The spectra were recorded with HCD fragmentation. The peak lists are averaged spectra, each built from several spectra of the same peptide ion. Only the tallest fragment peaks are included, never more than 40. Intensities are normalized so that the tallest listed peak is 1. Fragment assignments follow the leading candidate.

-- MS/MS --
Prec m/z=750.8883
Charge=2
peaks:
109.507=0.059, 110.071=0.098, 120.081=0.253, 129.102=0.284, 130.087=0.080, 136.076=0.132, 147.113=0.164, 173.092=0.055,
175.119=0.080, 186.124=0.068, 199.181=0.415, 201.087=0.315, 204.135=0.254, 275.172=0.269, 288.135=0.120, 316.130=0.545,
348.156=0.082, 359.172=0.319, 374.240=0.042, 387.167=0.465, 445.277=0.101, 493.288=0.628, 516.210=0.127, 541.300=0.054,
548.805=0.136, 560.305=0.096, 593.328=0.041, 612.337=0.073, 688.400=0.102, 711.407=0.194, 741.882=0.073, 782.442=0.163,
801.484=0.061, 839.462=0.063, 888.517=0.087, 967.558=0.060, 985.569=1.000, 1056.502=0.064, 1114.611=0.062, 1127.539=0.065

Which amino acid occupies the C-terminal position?
Lysine (K)

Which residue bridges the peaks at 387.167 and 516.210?
Observed difference: 129.043. Matching residue: glutamate (E). Residue mass: 129.043.

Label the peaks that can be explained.
  985.569 y10
  493.288 y10++
  316.130 b3
  387.167 b4
  359.172 a4
  201.087 internal AE
  129.102 y1-H2O
  275.172 y3
  204.135 y2
  120.081 immonium F
  147.113 y1
  548.805 y11-H2O++
  516.210 b5
  288.135 a3
  688.400 y7
  445.277 y5
  560.305 y6
  888.517 y9
  348.156 internal FAE
  130.087 y1-NH3
  612.337 internal PSLKDA
  741.882 prec-H2O++
  186.124 y2-H2O
  1127.539 b11
  1056.502 b10
  1114.611 y11
  801.484 y8
  967.558 y10-H2O
  173.092 internal AE-CO
  541.300 internal PSLKD
  374.240 y4
  593.328 y12++

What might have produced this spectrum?
1) Q[Gln->pyro-Glu]GFAEPSLKDAVAGK: secure, 99%

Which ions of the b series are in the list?
b3, b4, b5, b10 and b11.

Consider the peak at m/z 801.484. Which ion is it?
The ion at m/z 801.484 is y8, corresponding to the last 8 residues (LKDAVAGK), charge 1+.

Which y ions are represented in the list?
y1, y2, y3, y4, y5, y6, y7, y8, y9, y10, y11 and y12.